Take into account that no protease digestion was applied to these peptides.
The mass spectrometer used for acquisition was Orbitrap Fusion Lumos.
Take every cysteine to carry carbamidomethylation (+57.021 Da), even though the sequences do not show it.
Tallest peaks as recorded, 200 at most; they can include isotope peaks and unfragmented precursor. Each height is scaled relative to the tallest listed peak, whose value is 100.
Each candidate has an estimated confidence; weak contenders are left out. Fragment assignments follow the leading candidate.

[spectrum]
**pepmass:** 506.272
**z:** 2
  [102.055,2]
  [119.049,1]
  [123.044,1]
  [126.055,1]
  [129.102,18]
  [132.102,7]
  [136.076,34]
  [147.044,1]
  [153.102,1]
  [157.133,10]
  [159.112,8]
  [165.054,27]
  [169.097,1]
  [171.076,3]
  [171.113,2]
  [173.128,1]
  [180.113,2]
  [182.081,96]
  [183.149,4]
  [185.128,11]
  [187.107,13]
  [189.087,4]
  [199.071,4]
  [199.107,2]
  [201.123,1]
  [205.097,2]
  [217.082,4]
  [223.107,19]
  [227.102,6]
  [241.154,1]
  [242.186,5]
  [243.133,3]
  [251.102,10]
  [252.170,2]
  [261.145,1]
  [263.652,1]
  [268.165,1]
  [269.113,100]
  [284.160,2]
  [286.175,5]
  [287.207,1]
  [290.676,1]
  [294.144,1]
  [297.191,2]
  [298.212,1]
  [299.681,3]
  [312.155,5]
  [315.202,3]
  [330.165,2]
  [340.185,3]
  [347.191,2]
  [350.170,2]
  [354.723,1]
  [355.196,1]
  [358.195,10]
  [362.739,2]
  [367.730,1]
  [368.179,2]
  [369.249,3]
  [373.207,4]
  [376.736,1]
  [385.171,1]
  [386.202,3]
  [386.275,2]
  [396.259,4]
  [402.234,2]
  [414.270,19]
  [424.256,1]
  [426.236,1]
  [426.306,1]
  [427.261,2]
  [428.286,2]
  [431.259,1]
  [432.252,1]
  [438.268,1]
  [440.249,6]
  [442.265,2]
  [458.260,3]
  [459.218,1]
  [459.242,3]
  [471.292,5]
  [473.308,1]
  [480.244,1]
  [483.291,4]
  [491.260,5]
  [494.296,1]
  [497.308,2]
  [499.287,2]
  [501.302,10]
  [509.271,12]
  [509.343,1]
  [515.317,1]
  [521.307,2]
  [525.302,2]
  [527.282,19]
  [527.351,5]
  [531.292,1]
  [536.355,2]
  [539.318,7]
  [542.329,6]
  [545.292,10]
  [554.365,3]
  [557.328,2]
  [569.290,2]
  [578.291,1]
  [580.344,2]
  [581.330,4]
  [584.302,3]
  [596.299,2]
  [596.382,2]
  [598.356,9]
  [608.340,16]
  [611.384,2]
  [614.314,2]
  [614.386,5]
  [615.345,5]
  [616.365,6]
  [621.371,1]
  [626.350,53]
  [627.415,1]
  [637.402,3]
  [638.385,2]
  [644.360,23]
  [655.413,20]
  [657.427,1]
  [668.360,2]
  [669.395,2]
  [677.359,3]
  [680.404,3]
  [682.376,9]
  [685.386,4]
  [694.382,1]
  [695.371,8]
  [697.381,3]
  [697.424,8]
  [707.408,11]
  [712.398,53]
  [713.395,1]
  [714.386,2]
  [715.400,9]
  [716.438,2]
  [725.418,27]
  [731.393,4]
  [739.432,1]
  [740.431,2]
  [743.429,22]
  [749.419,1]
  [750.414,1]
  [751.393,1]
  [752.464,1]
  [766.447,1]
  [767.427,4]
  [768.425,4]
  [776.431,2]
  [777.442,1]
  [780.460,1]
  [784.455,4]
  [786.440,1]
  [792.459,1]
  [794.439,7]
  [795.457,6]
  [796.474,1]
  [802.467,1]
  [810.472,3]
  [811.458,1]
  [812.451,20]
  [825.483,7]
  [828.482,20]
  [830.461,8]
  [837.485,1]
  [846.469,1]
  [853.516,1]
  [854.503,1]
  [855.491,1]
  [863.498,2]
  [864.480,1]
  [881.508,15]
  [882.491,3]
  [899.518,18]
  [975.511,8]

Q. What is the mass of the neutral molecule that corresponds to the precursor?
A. It is 1010.529 Da, since (m/z − 1.00728) × 2 gives that value.

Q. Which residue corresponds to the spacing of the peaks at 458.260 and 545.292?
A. The step is 87.032; serine (S) has residue mass 87.032 and matches it.

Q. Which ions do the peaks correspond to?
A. y1 (182.08), y2 (269.11), y3 (368.18), y6 (682.38), y7 (795.46), y8 (882.49), b2 (217.08), b3 (330.17), b4 (458.26), b5 (545.29), b6 (644.36), b7 (743.43), b8 (830.46), y2-H2O (251.10), y3-H2O (350.17), y8-H2O (864.48), b2-H2O (199.07), b3-H2O (312.16), b4-H2O (440.25), b5-H2O (527.28), b6-H2O (626.35), b7-H2O (725.42), b8-H2O (812.45), a1 (102.06), a2 (189.09), a6 (616.37), a8 (802.47), int SV-CO (159.11), int SV-H2O (169.10), int SI-CO (173.13), int SV (187.11), int SI (201.12), int IK (242.19), int SVV-H2O (268.17), int SVV (286.18), int KSV-H2O (297.19), int KSV (315.20), int SVVS (373.21), int KSVV (414.27), int IKSV (428.29), imm(Y) (136.08)

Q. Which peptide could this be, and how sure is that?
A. {"ESIKSVVSY": 0.99}

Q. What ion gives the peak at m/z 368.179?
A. The signal at m/z 368.179 corresponds to y3, namely the last 3 residues (VSY), charge 1+.

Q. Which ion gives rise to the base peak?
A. mz=269.113; ion=y2; description=the last 2 residues (SY), charge 1+